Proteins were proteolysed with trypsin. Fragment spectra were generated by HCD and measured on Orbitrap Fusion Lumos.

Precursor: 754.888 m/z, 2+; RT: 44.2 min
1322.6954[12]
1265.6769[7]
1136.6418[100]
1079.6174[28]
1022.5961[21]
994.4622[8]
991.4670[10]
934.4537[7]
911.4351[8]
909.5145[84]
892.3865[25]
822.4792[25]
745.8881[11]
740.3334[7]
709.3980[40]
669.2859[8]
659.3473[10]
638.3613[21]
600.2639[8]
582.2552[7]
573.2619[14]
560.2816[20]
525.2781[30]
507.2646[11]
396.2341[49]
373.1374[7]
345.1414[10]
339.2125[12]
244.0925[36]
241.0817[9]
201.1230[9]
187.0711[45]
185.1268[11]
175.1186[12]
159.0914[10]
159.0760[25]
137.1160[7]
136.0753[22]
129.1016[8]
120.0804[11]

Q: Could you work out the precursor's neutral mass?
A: 1507.761 Da, where the mass equals 2 times (m/z − 1.00728).

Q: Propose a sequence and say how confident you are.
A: DAGEGGLSLAIEGPSK(+8.01) (confidence 0.99)

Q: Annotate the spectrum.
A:
  1136.6418 y12
  909.5145 y9
  396.2341 y4
  187.0711 b2
  709.3980 y7
  244.0925 b3
  525.2781 y5
  1079.6174 y11
  822.4792 y8
  159.0760 a2
  1022.5961 y10
  638.3613 y6
  1322.6954 y14
  339.2125 y3
  185.1268 internal LA
  507.2646 y5-H2O
  745.8881 precursor-H2O++
  345.1414 a4
  201.1230 internal LS
  600.2639 b7
  669.2859 b8-H2O
  373.1374 b4
  1265.6769 y13
  582.2552 b7-H2O
  137.1160 y1-H2O

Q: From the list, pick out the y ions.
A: y3, y4, y5, y6, y7, y8, y9, y10, y11, y12, y13 and y14.

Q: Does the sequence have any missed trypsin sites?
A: Zero missed sites.

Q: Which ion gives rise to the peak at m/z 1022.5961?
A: m/z 1022.5961 is identified as y10, representing the last 10 residues (LSLAIEGPSK), charge 1+.